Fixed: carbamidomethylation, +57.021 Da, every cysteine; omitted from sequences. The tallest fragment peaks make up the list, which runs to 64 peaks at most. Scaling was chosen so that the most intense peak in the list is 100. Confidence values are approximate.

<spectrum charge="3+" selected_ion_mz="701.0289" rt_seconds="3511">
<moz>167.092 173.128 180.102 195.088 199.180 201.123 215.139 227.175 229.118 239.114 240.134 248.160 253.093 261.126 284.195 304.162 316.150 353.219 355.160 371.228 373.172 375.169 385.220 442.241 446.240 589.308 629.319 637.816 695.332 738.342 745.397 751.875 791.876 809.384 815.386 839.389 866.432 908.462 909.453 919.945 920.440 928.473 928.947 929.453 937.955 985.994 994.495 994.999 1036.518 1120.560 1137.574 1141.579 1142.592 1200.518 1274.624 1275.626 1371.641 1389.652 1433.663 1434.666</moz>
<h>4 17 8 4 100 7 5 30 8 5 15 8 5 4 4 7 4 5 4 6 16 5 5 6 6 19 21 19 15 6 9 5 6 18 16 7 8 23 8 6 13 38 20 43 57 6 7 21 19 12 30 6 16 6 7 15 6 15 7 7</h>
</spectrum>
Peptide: LLGSIDIDHTQYK(fo)FGHTK
Conf.: 0.90
Modifications: formylation on K13; Formula: C95H145N25O29; Calculated monoisotopic mass: 2100.0640 Da; Precursor mass error: +0.4 ppm; Bonds covered: 16 of 17; Neutral mass: 2100.065 Da
Peak identities: int. GH-CO at 167.092 | int. SI-CO at 173.128 | int. GH at 195.088 | a2 at 199.180 | int. SI at 201.123 | b2 at 227.175 | int. ID at 229.118 | int. HT at 239.114 | y2 at 248.160 | int. DH at 253.093 | b3 at 284.195 | int. SID at 316.150 | b4-H2O at 353.219 | b4 at 371.228 | int. GSID at 373.172 | y3 at 385.220 | y4 at 442.241 | y5 at 589.308 | y10^2 at 637.816 | y11^2 at 695.332 | y6 at 745.397 | y12^2 at 751.875 | y13^2 at 809.384 | y7 at 908.462 | y16-H2O^2 at 928.947 | y16-H2O^2 M+1 at 929.453 | y16^2 at 937.955 | y17^2 at 994.495 | y8 at 1036.518 | y9 at 1137.574 | y10 at 1274.624 | y11-H2O at 1371.641 | y11 at 1389.652

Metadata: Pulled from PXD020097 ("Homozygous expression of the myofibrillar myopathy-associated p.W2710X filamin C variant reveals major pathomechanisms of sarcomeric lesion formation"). The sample was prepared from Mus musculus. Experimental condition: material: soleus muscle fiber sarcoplasm, laser-microdissected; extract: tryptic digest. Digest: trypsin. The instrument in this experiment was Q Exactive.